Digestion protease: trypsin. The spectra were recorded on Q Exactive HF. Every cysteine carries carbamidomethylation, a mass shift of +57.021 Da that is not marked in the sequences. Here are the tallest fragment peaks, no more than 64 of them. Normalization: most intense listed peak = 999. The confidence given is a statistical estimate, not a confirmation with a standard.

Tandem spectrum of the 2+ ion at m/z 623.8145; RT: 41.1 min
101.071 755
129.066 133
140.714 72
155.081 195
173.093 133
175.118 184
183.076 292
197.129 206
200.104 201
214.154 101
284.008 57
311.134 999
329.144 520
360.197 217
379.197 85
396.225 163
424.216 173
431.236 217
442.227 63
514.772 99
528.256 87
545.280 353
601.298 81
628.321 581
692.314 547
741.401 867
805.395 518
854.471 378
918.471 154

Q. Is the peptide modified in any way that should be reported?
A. Yes; oxidation on M6.

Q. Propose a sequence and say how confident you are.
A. EAQIIM[Oxidation]NAGQR (99%)

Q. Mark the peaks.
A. y1 175.118, y3 360.197, y4 431.236, y5 545.280, y6 692.314, y7 805.395, y8 918.471, b3 329.144, b4 442.227, y5-NH3 528.256, y7-CH4SO 741.401, b2-H2O 183.076, b3-H2O 311.134, b4-H2O 424.216, a2 173.093, internal AG 129.066, internal AQ 200.104, imm Q 101.071

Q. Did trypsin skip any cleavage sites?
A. Missed sites: 0.

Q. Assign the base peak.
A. m/z 311.134 is due to b3-H2O, that is, the first 3 residues (EAQ), charge 1+ after loss of water.

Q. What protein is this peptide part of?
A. Protein translocase subunit SecA (secA, Q04J70, Streptococcus pneumoniae), residues 468 to 478.

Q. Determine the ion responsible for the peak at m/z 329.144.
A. The signal at m/z 329.144 is annotated b3: the first 3 residues (EAQ), charge 1+.